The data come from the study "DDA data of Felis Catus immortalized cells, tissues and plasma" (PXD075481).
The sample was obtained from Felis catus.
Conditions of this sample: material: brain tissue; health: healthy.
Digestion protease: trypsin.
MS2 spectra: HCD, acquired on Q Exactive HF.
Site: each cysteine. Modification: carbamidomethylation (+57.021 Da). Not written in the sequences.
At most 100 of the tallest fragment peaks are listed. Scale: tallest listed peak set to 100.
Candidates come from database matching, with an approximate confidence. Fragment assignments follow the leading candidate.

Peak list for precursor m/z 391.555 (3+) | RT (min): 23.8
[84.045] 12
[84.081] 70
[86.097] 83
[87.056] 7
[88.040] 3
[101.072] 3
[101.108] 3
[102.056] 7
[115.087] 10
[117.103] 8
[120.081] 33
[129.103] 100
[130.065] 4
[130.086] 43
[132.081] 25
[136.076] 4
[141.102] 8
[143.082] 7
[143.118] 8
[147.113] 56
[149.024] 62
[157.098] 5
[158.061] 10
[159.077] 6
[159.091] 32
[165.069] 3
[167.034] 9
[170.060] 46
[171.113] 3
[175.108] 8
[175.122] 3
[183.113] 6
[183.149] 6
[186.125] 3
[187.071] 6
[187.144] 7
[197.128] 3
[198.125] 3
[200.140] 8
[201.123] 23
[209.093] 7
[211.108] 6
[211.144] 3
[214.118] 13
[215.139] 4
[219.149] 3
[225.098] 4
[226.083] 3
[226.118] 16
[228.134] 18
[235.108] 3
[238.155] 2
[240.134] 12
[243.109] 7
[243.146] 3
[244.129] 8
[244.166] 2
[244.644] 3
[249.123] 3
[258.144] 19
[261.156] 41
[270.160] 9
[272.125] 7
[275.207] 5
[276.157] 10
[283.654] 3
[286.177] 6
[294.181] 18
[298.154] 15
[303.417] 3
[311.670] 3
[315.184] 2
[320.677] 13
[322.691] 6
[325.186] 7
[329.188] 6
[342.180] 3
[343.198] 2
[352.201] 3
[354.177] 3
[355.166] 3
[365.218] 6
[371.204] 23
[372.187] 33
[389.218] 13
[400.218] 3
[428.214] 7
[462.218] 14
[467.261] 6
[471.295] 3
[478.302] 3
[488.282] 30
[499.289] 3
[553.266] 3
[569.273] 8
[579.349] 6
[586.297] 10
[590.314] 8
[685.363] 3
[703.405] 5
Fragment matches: Q-NH3 immonium at 84.045 | K-NH3 immonium at 84.081 | N immonium at 87.056 | D immonium at 88.040 | Q immonium at 101.072 | K immonium at 101.108 | y1-H2O at 129.103 | y1-NH3 at 130.086 | y1 at 147.113 | W immonium at 159.091 | y2-H2O at 243.146 | y2-NH3 at 244.129 | y4 2+ at 244.644 | y2 at 261.156 | int. VDG at 272.125 | y5 2+ at 294.181 | b2-NH3 at 298.154 | b2 at 315.184 | y6 2+ at 322.691 | int. VQN at 342.180 | int. KVD at 343.198 | y7-H2O 2+ at 371.204 | y3-NH3 at 372.187 | y3 at 389.218 | int. KVDG at 400.218 | y4 at 488.282 | b5-NH3 at 569.273 | b5 at 586.297 | b6 at 685.363
Putative peptide: WKVDGVVQNK (0.99)
Chemical formula: C53H85N15O15
Calculated mass: 1171.6350 Da
Matched intensity: 45%
Bond coverage: 7 of 9
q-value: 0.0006
Order not shown by the fragments: W1-K2, V3-D4